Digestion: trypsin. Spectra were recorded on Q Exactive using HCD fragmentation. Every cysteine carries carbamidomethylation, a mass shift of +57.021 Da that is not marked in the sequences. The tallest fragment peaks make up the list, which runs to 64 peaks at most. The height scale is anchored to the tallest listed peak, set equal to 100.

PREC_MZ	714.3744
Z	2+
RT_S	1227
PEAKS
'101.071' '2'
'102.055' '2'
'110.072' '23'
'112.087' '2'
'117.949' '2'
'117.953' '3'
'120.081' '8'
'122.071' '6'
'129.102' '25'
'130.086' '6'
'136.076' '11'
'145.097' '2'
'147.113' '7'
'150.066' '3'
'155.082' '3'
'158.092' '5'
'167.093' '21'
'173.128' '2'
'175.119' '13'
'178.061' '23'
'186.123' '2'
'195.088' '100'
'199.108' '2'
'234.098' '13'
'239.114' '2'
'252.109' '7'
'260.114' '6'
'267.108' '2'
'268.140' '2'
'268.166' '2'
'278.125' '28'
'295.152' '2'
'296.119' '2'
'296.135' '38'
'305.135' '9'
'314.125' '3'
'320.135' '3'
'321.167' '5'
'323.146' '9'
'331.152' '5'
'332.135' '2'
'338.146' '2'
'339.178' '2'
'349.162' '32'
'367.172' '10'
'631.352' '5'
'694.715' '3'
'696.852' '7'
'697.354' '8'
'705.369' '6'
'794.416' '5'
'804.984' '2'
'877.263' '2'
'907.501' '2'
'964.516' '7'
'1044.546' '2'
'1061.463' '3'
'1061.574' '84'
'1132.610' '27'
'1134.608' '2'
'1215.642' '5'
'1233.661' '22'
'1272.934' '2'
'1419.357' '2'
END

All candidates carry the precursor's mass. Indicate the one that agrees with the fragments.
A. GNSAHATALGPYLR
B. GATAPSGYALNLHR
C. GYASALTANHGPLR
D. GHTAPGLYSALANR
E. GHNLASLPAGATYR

D

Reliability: 99%
Fragment ions: y1 = 175.119, y6 = 631.352, y7 = 794.416, y8 = 907.501, y9 = 964.516, y10 = 1061.574, y11 = 1132.610, y12 = 1233.661, b2 = 195.088, b3 = 296.135, b4 = 367.172, y1-NH3 = 158.092, y10-NH3 = 1044.546, y12-H2O = 1215.642, b3-H2O = 278.125, b4-H2O = 349.162, a2 = 167.093, a3 = 268.140, a4 = 339.178, parent-H2O 2+ = 705.369, PG internal = 155.082, HT internal = 239.114, PGL internal = 268.166, imm H = 110.072, imm R-NH3 = 112.087, imm Y = 136.076